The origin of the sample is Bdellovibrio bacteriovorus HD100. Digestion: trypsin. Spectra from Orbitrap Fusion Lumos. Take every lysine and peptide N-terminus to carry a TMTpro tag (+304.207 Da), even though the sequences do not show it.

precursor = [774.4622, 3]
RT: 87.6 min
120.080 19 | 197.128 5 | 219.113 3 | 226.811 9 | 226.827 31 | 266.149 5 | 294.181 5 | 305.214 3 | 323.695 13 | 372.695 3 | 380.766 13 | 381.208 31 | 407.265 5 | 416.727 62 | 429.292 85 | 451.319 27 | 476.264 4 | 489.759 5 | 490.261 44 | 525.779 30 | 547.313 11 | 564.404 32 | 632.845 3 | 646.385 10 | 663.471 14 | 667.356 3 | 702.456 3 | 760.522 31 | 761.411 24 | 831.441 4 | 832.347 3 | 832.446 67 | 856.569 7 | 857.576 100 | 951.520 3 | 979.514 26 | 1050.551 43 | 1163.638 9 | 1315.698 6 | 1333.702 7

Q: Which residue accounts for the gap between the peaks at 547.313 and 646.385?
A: That is a gap of 99.072, so it matches valine (V) (residue mass 99.068).

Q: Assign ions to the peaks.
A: 451.319 is y1 +K; 564.404 is y2 +I; 663.471 is y3 +V; 760.522 is y4 +P; 380.766 is y4++; 857.576 is y5 +P; 429.292 is y5++; 547.313 is b2 +NQ; 646.385 is b3 +V; 761.411 is b4 +D; 832.446 is b5 +A; 979.514 is b6 +F; 1050.551 is b7 +A; 1163.638 is b8 +L; 1333.702 is b10-H2O; 951.520 is a6; 197.128 is internal PV; 219.113 is internal AF; 294.181 is internal PPV; 407.265 is internal LPPV; 120.080 is immonium F; 305.214 is cleaved tag

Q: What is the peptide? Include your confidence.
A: NQVDAFALTSLPPVIK
Probability correct: 99%
Close rivals: nothing close